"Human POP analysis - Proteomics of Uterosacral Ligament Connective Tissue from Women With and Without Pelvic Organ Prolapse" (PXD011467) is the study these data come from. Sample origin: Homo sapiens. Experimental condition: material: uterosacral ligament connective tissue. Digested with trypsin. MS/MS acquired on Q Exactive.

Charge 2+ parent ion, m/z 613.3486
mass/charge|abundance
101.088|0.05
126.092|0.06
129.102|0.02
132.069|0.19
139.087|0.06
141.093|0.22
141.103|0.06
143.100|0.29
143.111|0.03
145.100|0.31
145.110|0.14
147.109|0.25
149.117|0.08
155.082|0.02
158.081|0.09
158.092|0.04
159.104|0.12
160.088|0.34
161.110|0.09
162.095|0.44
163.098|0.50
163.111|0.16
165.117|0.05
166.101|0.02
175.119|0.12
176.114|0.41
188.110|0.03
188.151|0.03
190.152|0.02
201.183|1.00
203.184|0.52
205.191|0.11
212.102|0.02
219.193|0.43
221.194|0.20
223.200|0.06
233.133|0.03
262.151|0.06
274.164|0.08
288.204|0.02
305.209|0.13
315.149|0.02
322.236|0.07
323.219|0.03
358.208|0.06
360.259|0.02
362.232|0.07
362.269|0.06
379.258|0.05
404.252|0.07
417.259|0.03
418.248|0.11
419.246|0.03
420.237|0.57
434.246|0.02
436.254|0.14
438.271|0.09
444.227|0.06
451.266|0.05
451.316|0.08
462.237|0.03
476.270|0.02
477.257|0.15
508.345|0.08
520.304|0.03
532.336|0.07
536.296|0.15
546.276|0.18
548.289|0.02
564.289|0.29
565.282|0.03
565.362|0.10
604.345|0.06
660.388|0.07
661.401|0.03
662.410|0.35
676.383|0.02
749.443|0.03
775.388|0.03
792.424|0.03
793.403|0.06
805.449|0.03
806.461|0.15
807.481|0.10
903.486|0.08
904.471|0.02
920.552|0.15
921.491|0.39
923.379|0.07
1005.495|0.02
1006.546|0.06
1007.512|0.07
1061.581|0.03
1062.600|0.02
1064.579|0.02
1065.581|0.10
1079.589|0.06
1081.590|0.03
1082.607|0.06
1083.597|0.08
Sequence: (itraq8)-DGSPGGK(itraq8) (0.99)
Elemental formula: C38[13C]14H88N14[15N]2O17
Calculated mass: 1224.6924 Da
Mass error: -7.9 ppm
Explained intensity: 19%
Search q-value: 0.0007
Protein: Collagen alpha-1(III) chain (COL3A1, P02461)
Organism: Homo sapiens
Order not fixed by the main ion series: none
Matched peaks: 305.209 intact tag, 420.237 b1+, 451.316 y1+, 477.257 b2+, 536.296 a3+, 546.276 b3-H2O+, 564.289 b3+, 565.362 y3+, 604.345 precursor-H2O++, 662.410 y4+, 749.443 y5+, 775.388 b6+, 806.461 y6+